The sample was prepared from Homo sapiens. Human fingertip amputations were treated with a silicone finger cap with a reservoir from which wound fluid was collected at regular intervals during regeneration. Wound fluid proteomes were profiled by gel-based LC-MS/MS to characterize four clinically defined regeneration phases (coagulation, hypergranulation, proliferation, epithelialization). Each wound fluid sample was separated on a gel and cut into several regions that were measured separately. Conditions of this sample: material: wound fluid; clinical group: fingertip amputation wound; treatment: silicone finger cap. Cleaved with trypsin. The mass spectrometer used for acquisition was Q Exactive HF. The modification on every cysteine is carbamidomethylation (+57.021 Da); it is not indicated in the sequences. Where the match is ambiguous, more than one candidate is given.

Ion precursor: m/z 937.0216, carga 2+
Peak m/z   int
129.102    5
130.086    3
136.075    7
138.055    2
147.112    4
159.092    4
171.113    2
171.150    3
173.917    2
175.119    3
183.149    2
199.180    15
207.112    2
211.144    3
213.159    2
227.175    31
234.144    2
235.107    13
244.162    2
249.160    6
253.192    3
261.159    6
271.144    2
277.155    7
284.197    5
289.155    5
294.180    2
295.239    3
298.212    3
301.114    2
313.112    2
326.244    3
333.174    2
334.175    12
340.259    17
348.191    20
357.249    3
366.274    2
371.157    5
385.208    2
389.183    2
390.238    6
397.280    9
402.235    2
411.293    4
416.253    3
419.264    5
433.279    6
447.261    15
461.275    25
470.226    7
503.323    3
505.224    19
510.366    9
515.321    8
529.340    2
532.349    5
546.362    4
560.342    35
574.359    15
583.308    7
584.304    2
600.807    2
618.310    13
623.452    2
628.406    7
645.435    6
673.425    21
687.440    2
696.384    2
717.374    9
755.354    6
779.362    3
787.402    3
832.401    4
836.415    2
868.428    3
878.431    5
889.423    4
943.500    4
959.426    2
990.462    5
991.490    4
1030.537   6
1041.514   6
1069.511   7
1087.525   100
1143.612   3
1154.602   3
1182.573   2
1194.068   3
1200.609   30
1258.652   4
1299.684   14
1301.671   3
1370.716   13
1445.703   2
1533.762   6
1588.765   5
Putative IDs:
#1 LLIYAVLPTGDVIGDS[Formyl]AK (prob. 85%)
#2 another sequence or form (prob. 15%)
PTMs: formylation on S16; Formula: C86H141N19O27; Monoisotopic mass: 1872.0244 Da; Bond coverage: 14 of 17; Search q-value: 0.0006; From protein: Alpha-2-macroglobulin (A2M, P01023)
Peak labels: 129.102 -> y1-H2O, 130.086 -> y1-NH3, 136.075 -> immonium Y, 147.112 -> y1, 171.113 -> int(AV), 183.149 -> int(LP-CO), 199.180 -> a2, 207.112 -> int(YA-CO), 211.144 -> int(LP), 213.159 -> int(VL), 227.175 -> b2, 235.107 -> int(YA), 249.160 -> int(IY-CO), 277.155 -> int(IY), 284.197 -> int(AVL), 333.174 -> y3, 334.175 -> int(YAV), 340.259 -> b3, 348.191 -> int(IYA), 371.157 -> int(PTGD), 385.208 -> int(GDVI), 390.238 -> int(LIY), 447.261 -> int(IYAV), 461.275 -> int(LIYA), 470.226 -> int(PTGDV), 503.323 -> b4, 505.224 -> y5, 546.362 -> a5, 574.359 -> b5, 583.308 -> int(PTGDVI), 600.807 -> y12++, 618.310 -> y6, 645.435 -> a6, 673.425 -> b6, 717.374 -> y7, 832.401 -> y8, 889.423 -> y9, 990.462 -> y10, 1069.511 -> y11-H2O, 1087.525 -> y11, 1200.609 -> y12, 1299.684 -> y13, 1370.716 -> y14, 1533.762 -> y15